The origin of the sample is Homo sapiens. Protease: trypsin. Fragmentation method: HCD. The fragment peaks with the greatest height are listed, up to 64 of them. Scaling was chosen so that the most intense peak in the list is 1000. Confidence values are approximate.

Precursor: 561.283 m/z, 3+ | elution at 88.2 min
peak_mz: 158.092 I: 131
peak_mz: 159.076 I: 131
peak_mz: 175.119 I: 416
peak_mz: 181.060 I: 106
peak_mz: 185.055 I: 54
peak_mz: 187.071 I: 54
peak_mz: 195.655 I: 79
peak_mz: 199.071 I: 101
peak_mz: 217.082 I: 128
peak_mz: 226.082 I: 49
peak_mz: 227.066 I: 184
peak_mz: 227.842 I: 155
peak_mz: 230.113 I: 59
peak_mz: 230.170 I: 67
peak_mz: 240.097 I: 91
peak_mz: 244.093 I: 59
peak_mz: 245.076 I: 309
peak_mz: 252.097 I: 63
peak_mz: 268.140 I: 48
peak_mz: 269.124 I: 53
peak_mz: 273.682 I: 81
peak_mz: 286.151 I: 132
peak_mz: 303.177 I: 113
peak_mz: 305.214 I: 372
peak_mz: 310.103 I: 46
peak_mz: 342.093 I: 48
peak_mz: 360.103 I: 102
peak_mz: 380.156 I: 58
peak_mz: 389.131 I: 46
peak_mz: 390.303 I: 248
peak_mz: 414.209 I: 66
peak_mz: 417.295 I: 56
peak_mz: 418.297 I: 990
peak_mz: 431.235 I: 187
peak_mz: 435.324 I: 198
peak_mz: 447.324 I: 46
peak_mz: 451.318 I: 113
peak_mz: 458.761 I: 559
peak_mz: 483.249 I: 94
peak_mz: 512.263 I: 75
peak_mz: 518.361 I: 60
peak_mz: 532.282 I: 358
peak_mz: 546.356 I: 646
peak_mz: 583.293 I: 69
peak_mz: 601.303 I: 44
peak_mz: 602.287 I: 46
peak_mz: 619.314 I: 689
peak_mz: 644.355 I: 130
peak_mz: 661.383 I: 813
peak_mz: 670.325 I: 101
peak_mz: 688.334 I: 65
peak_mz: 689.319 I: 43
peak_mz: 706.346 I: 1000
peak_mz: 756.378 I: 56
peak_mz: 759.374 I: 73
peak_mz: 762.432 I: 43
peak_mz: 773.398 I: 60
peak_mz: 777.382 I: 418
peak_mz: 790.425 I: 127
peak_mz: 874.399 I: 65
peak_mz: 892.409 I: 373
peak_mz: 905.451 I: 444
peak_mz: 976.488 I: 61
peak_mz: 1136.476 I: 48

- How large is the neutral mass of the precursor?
  Mass (neutral) 1680.827 Da, computed as (m/z − 1.00728) × 3.

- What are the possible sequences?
  [TMTpro]-LQDEDASSTQQR
Chance of being right: 99%

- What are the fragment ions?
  [(175.119, "y1"), (303.177, "y2"), (431.235, "y3"), (532.282, "y4"), (619.314, "y5"), (706.346, "y6"), (777.382, "y7"), (892.409, "y8"), (1136.476, "y10"), (418.297, "b1"), (546.356, "b2"), (661.383, "b3"), (790.425, "b4"), (905.451, "b5"), (976.488, "b6"), (158.092, "y1-NH3"), (286.151, "y2-NH3"), (414.209, "y3-NH3"), (601.303, "y5-H2O"), (602.287, "y5-NH3"), (688.334, "y6-H2O"), (689.319, "y6-NH3"), (759.374, "y7-H2O"), (874.399, "y8-H2O"), (644.355, "b3-NH3"), (773.398, "b4-NH3"), (390.303, "a1"), (518.361, "a2"), (762.432, "a4"), (159.076, "internal AS"), (187.071, "internal DA"), (217.082, "internal DE-CO"), (227.066, "internal DE-H2O"), (230.113, "internal TQ"), (244.093, "internal QD"), (245.076, "internal DE"), (342.093, "internal DED-H2O"), (360.103, "internal DED"), (305.214, "intact tag")]